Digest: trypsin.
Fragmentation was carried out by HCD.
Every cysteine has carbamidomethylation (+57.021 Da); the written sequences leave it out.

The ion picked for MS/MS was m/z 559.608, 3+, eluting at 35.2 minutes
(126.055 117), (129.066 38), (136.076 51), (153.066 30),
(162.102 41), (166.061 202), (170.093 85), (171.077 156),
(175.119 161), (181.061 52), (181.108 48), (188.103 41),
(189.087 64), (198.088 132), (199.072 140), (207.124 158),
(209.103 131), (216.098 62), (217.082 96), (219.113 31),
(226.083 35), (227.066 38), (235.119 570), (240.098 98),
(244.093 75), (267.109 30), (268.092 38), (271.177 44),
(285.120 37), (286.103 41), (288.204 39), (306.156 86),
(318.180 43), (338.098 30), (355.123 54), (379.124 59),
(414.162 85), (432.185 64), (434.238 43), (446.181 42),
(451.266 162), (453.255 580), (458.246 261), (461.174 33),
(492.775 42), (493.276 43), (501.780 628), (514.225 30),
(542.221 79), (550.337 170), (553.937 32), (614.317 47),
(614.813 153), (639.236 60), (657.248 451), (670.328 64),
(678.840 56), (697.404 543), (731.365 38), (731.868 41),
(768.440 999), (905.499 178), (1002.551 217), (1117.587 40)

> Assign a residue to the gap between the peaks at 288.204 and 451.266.
For a gap of 163.062, the match is tyrosine (Y), with residue mass 163.063.

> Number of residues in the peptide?
14 amino acid residues.

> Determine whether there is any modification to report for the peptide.
Modifications to report: none.

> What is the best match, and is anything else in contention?
QSSEQDPHAFVYIR
Confidence: 0.99

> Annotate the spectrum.
136.076 = imm(Y); 175.119 = y1; 181.108 = internal HA-CO; 188.103 = a2; 189.087 = internal SE-CO; 198.088 = b2-H2O; 199.072 = b2-NH3; 207.124 = internal PH-CO; 209.103 = internal HA; 216.098 = b2; 217.082 = internal SE; 219.113 = internal AF; 235.119 = internal PH; 244.093 = internal QD; 271.177 = y2-NH3; 285.120 = b3-H2O; 286.103 = b3-NH3; 288.204 = y2; 306.156 = internal PHA; 318.180 = internal AFV; 414.162 = b4-H2O; 434.238 = y3-NH3; 446.181 = b8-H2O^2; 451.266 = y3; 453.255 = y7^2; 501.780 = y8^2; 542.221 = b5-H2O; 550.337 = y4; 553.937 = parent-NH3^3; 614.317 = y10-H2O^2; 614.813 = y10-NH3^2; 657.248 = b6-H2O; 678.840 = y11-H2O^2; 697.404 = y5; 731.365 = y12^2; 731.868 = y12^2+i; 768.440 = y6; 905.499 = y7; 1002.551 = y8; 1117.587 = y9

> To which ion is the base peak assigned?
The ion y6 gives the peak at m/z 768.440; it corresponds to the last 6 residues (AFVYIR), charge 1+.

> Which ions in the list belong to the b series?
b2.

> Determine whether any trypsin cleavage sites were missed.
No missed sites.